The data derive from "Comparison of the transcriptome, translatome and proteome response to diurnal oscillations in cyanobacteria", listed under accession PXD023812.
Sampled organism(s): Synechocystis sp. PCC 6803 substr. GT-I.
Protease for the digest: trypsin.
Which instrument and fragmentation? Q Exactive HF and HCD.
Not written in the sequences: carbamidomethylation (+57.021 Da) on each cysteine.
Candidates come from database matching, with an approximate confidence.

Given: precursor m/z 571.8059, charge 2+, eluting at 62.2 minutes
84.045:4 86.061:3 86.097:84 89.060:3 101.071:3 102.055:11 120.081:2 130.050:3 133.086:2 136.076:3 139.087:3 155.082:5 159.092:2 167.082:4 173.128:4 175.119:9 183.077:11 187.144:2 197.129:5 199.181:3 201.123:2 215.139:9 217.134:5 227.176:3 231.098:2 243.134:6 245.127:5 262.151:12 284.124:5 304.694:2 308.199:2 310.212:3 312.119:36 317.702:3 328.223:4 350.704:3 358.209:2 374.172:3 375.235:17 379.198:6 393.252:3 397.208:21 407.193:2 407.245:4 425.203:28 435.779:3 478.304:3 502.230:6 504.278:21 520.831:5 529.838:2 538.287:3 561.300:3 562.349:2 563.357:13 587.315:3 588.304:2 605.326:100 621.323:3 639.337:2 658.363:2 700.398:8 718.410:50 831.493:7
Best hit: (pyro)-QAELLTELSR, firm
Modified residues: cyclisation to pyroglutamate on the N-terminus
Molecular formula: C49H83N13O18
Mass error: -0.6 ppm
Source protein: Putative methyl-accepting chemotaxis protein sll0041 (sll0041, Q55445)
Protein positions: 325-334
Order not fixed by the main ion series: Q1-A2
Annotation:
y1: 175.12
y2: 262.15
y3: 375.24
y4: 504.28
y5: 605.33
y6: 718.41
y7: 831.49
b2: 183.08
b3: 312.12
b4: 425.20
b5: 538.29
b6: 639.34
y2-17: 245.13
y3-17: 358.21
y5-18: 587.32
y5-17: 588.30
y6-18: 700.40
y6-18^2+: 350.70
y7-18^2+: 407.25
b4-18: 407.19
b6-18: 621.32
a1: 84.05
a2: 155.08
a3: 284.12
a4: 397.21
int. LS-28: 173.13
int. LT-28: 187.14
int. LT-18: 197.13
int. LL-28: 199.18
int. LS: 201.12
int. LT: 215.14
int. LL: 227.18
int. TE: 231.10
int. EL: 243.13
int. LLT-18: 310.21
int. LLT: 328.22
immonium L/I: 86.10
immonium Q: 101.07
immonium E: 102.06